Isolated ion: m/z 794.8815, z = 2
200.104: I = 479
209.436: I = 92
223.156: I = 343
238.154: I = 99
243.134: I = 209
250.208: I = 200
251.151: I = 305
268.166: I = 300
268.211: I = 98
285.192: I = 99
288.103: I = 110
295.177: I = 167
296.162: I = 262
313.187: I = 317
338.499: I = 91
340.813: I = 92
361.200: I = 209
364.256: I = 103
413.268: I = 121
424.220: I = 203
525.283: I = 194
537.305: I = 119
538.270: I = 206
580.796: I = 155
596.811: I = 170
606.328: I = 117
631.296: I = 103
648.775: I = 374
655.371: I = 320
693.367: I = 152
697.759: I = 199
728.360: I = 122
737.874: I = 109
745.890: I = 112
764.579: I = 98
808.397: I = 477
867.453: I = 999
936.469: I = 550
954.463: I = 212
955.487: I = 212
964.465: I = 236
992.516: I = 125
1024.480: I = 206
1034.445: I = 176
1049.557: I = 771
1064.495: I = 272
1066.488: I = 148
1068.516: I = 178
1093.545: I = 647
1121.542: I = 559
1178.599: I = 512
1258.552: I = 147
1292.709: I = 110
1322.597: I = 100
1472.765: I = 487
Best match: QAIELS[+79.9663]PDNQYVK[+4.0251]
Certainty: 99%
Modifications: phosphorylation on S6 and a SILAC label on K13
Elemental formula: C66H102[2H]4N17O26P
Theoretical neutral mass: 1587.7484 Da
Cleavages seen: 7 of 12
Source protein: Interferon-induced protein with tetratricopeptide repeats 3 (IFIT3, O14879)
Location: 198-210
Precursor neutral mass: 1587.748 Da
Stretches of unproven order: Q1-A2, E4-L5, P7-D8, N9-Q10, V12-K13
Fragment assignments: 200.10 -> b2 | 243.13 -> int. IE | 250.21 -> y2 | 285.19 -> a3 | 295.18 -> b3-H2O | 296.16 -> b3-NH3 | 313.19 -> b3 | 413.27 -> y3 | 424.22 -> b4-H2O | 525.28 -> y9-H3PO4++ | 537.31 -> b5-H2O | 655.37 -> y5 | 745.89 -> prec-H3PO4++ | 867.45 -> y7 | 936.47 -> y8-H3PO4 | 1034.45 -> y8 | 1049.56 -> y9-H3PO4 | 1178.60 -> y10-H3PO4 | 1258.55 -> y10-H2O

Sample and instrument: In terms of species, the sample is from Homo sapiens. Cleaved with trypsin. Spectra were acquired on Q Exactive HF-X. The peak lists were processed by MaxQuant, which moves fragments of known charge to their 1+ m/z.